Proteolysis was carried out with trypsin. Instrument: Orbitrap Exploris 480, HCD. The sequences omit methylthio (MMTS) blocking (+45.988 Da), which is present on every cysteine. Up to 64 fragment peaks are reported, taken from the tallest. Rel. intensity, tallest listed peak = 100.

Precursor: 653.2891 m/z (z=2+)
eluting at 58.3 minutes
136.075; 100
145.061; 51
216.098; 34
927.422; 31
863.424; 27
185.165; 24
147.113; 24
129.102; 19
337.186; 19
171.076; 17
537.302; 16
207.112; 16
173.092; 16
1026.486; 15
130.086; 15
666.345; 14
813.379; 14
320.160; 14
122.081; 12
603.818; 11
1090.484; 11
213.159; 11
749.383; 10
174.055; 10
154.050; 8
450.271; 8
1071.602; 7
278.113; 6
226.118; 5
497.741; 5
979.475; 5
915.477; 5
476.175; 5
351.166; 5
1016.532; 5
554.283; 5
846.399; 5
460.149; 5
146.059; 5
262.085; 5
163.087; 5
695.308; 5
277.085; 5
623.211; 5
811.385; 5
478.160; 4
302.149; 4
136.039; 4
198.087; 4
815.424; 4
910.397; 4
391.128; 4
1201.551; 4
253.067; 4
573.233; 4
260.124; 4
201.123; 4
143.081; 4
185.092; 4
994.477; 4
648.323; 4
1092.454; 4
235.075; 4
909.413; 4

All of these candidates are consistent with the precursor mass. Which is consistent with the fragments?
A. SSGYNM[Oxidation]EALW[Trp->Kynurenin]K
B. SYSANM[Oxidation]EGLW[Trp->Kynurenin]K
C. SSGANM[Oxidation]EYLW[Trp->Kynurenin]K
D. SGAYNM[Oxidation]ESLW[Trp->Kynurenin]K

D.

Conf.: very likely
Peak labels:
| m/z | ion |
|---|---|
| 129.102 | y1-H2O |
| 130.086 | y1-NH3 |
| 136.075 | immonium Y |
| 145.061 | b2 |
| 147.113 | y1 |
| 198.087 | b3-H2O |
| 201.123 | internal SL |
| 216.098 | b3 |
| 262.085 | internal NM[Oxidation] |
| 277.085 | internal M[Oxidation]E |
| 278.113 | internal YN |
| 320.160 | y2-NH3 |
| 337.186 | y2 |
| 391.128 | internal NM[Oxidation]E |
| 450.271 | y3 |
| 476.175 | b5-NH3 |
| 478.160 | internal NM[Oxidation]ES |
| 537.302 | y4 |
| 623.211 | b6-NH3 |
| 666.345 | y5 |
| 749.383 | y6-CH4SO |
| 813.379 | y6 |
| 863.424 | y7-CH4SO |
| 909.413 | y7-H2O |
| 910.397 | y7-NH3 |
| 927.422 | y7 |
| 1026.486 | y8-CH4SO |
| 1090.484 | y8 |